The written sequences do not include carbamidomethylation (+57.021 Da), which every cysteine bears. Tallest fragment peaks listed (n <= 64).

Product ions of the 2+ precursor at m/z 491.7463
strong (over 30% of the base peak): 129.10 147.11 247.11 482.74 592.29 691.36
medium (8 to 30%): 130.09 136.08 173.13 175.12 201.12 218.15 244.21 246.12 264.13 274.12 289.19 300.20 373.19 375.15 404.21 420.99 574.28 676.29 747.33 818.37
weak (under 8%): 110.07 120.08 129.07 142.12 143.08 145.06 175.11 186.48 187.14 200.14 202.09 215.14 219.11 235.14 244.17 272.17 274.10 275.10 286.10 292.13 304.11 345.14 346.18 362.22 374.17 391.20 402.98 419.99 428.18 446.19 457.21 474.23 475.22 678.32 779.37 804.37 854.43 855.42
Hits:
* QYVTSDAAK: 0.99
PTMs: none | Theoretical neutral mass: 981.4767 Da | Precursor mass error: +1.3 ppm | Explained intensity: 74% | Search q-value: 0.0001 | Observed mass: 981.478 Da
Labelled peaks: 592.29 -> y6, 691.36 -> y7, 482.74 -> prec-H2O++, 129.10 -> y1-H2O, 147.11 -> y1, 264.13 -> a2, 246.12 -> y5++, 676.29 -> b6-H2O, 747.33 -> b7-H2O, 130.09 -> y1-NH3, 218.15 -> y2, 274.12 -> b2-H2O, 289.19 -> y3, 136.08 -> Y immonium, 201.12 -> y2-NH3, 375.15 -> internal TSDA, 404.21 -> y4, 574.28 -> y6-H2O, 818.37 -> b8-H2O, 373.19 -> b3-H2O, 292.13 -> b2, 855.42 -> y8 isotope, 275.10 -> b2-NH3, 854.43 -> y8, 474.23 -> b4-H2O, 274.10 -> internal SDA, 304.11 -> internal TSD, 200.14 -> y2-H2O, 345.14 -> internal SDAA, 143.08 -> internal AA, 475.22 -> b4-NH3, 374.17 -> b3-NH3, 391.20 -> b3, 286.10 -> internal TSD-H2O

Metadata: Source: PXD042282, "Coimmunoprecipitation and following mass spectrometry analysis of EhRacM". The sample was prepared from Entamoeba histolytica HM-1:IMSS. Experimental condition: strain: HM-1:IMSS; material: trophozoites; genotype: empty vector (pEhEx-HA mock); treatment: DSP crosslinking; medium: BIS medium; extract: anti-HA co-immunoprecipitation eluate. Peptides were generated by digestion with trypsin. The mass spectrometer was Orbitrap Fusion Lumos.